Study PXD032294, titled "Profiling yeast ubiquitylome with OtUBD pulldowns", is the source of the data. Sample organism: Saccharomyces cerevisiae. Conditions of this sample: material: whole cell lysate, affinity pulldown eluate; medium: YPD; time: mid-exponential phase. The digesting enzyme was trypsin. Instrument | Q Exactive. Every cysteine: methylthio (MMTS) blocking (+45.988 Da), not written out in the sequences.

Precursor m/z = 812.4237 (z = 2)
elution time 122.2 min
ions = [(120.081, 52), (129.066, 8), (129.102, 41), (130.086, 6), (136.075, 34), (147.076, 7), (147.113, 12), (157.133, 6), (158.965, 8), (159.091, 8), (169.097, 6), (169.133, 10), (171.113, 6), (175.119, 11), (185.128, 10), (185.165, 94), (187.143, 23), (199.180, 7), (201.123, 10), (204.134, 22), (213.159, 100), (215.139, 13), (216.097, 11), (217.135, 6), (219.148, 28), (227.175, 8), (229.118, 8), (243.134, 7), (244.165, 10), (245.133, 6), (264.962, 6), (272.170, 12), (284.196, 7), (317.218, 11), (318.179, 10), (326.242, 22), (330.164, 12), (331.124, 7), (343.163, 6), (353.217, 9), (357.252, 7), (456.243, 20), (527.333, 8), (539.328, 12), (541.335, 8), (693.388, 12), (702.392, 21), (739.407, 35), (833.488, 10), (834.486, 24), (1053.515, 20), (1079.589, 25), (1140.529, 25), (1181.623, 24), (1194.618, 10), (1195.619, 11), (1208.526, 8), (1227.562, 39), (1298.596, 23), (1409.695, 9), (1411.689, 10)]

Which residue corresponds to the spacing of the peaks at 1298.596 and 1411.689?
Delta = 113.093; match: leucine or isoleucine (L/I) (residue mass 113.084).

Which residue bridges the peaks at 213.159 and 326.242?
The residue matching the gap of 113.083 is leucine or isoleucine (L/I), residue mass 113.084.

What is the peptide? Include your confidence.
VLLASSMNDYNVLGK [confident]

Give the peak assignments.
mz,ion
147.113,y1
204.134,y2
317.218,y3
693.388,y6
1053.515,y9
1140.529,y10
1227.562,y11
1298.596,y12
1411.689,y13
213.159,b2
326.242,b3
702.392,b7
129.102,y1-H2O
130.086,y1-NH3
185.165,a2
157.133,internal-LA-CO
171.113,internal-LG
185.128,internal-LA
199.180,internal-LL-CO
227.175,internal-LL
136.075,imm. Y

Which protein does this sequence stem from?
TATA-binding protein-associated factor MOT1 (MOT1, P32333), residues 145 to 159.

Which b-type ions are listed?
b2, b3 and b7.

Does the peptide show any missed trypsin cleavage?
No missed cleavages.

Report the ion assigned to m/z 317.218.
Ion y3 is the peak at m/z 317.218: the last 3 residues (LGK), charge 1+.